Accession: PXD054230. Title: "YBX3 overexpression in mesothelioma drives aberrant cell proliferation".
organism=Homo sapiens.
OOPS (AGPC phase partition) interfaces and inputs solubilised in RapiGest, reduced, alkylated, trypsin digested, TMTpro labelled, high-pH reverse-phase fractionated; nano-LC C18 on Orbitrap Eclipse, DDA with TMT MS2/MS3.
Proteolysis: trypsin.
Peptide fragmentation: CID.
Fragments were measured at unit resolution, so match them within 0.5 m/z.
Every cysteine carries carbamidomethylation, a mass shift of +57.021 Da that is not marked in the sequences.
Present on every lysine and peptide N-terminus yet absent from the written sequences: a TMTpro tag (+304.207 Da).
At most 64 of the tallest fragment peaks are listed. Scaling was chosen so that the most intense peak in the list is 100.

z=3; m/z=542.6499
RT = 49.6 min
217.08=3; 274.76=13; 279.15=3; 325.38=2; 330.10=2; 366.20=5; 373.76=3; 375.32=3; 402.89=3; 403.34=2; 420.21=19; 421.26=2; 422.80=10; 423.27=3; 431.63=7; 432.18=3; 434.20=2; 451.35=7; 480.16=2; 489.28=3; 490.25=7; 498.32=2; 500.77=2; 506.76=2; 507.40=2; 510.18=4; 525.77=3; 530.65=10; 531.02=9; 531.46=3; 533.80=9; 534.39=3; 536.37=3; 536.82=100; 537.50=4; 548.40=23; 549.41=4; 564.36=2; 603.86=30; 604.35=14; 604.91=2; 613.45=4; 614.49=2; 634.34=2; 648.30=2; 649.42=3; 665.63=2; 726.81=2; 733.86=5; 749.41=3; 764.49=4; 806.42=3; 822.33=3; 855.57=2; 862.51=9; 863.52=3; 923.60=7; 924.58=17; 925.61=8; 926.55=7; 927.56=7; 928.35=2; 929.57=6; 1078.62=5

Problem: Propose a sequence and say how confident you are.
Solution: SQQTLDTPK (prob. 99%)

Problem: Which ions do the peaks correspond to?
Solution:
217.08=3 ?; 274.76=13 y2++; 279.15=3 ?; 325.38=2 ?; 330.10=2 ?; 366.20=5 ?; 373.76=3 ?; 375.32=3 b4++; 402.89=3 ?; 403.34=2 ?; 420.21=19 ?; 421.26=2 ?; 422.80=10 b5-H2O++; 423.27=3 ?; 431.63=7 ?; 432.18=3 ?; 434.20=2 ?; 451.35=7 y1; 480.16=2 ?; 489.28=3 ?; 490.25=7 ?; 498.32=2 ?; 500.77=2 ?; 506.76=2 ?; 507.40=2 ?; 510.18=4 ?; 525.77=3 ?; 530.65=10 ?; 531.02=9 b7-H2O++; 531.46=3 ?; 533.80=9 ?; 534.39=3 ?; 536.37=3 ?; 536.82=100 precursor-H2O+++; 537.50=4 ?; 548.40=23 y2; 549.41=4 y2 isotope; 564.36=2 ?; 603.86=30 ?; 604.35=14 ?; 604.91=2 ?; 613.45=4 ?; 614.49=2 ?; 634.34=2 ?; 648.30=2 ?; 649.42=3 y3; 665.63=2 ?; 726.81=2 ?; 733.86=5 ?; 749.41=3 b4; 764.49=4 y4; 806.42=3 ?; 822.33=3 ?; 855.57=2 ?; 862.51=9 b5; 863.52=3 b5 isotope; 923.60=7 ?; 924.58=17 ?; 925.61=8 ?; 926.55=7 ?; 927.56=7 ?; 928.35=2 ?; 929.57=6 ?; 1078.62=5 b7

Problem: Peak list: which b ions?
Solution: b4, b5 and b7.

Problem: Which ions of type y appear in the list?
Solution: y1, y2, y3 and y4.

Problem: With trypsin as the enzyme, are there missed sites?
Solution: None.